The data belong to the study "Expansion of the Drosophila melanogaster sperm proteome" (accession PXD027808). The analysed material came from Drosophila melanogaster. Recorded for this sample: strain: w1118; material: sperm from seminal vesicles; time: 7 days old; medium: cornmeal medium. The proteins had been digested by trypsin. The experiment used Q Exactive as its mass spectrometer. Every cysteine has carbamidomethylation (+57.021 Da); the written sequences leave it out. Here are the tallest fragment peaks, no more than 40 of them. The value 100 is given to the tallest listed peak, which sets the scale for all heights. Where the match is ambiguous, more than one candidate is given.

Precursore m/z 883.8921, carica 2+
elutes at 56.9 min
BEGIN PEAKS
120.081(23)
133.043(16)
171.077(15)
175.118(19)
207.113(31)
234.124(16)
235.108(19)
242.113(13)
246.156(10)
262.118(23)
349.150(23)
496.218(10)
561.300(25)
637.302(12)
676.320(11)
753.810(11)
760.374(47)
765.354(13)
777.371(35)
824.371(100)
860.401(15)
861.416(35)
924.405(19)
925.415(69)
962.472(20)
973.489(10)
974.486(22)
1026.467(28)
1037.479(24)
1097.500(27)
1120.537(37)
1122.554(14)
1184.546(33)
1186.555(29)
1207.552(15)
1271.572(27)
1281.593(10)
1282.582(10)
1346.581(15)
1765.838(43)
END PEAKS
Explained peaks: y1 at 175.118, y6 at 824.371, y7 at 925.415, y8 at 1026.467, y9 at 1097.500, y10 at 1184.546, y11 at 1271.572, b2 at 235.108, b3 at 349.150, b4 at 496.218, y6-CH4SO at 760.374, y7-CH4SO at 861.416, y8-CH4SO at 962.472, y10-CH4SO at 1120.537, a2 at 207.113, int(FN-CO) at 234.124, int(FN) at 262.118, imm(F) at 120.081
Possible identities:
1. SFNFSSATTPNM[Oxidation]YQR (firm)
Modified residues: oxidation on M12; Molecular formula: C76H111N21O26S; Share of listed intensity explained: 60%; From protein: Male fertility factor kl3 (kl-3, A8Y5B7); Neutral mass: 1765.770 Da